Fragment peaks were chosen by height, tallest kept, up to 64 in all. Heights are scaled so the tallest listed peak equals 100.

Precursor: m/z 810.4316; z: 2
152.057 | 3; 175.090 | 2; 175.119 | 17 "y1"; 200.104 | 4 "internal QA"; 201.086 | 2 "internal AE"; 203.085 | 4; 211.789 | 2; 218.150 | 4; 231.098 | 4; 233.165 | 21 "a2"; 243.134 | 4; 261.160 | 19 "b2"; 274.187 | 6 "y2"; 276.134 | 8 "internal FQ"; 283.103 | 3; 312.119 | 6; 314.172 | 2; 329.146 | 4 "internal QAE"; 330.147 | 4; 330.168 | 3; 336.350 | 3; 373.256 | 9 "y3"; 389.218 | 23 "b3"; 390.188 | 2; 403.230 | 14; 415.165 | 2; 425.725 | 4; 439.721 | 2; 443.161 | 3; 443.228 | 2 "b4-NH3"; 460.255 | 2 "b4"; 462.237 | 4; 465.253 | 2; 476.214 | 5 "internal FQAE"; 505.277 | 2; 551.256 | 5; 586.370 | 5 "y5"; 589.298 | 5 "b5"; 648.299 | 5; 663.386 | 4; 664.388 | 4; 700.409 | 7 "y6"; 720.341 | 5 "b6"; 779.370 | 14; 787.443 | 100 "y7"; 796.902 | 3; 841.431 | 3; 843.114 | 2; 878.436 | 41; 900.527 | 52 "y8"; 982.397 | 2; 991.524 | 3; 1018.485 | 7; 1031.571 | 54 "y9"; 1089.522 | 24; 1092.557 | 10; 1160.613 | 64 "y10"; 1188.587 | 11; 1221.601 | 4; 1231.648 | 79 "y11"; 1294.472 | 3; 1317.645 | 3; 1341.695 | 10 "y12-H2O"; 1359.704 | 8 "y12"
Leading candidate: IFQAEMISNNVVVR [99%]
Chemical formula: C71H118N20O21S
Calculated monoisotopic mass: 1618.8501 Da
Mass error: -0.9 ppm
Bond coverage: 11 of 13
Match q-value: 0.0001
Order not fixed by the main ion series: I1-F2, N10-V11

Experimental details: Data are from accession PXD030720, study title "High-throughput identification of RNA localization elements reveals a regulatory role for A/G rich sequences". Biological source: Mus musculus. The study identifies RNA sequence elements in mouse 3′ UTRs that direct transcripts to neurites, using a massively parallel reporter assay in neuronal cell lines. Proteins binding the identified localization elements were found by pull-down with desthiobiotinylated RNA probes from lysates of differentiated CAD or N2a cells, followed by LC-MS/MS. Digested with trypsin. Instrument for these spectra: Q Exactive HF. Peaks come from MaxQuant's processed lists, in which most multiply charged fragments are given as 1+.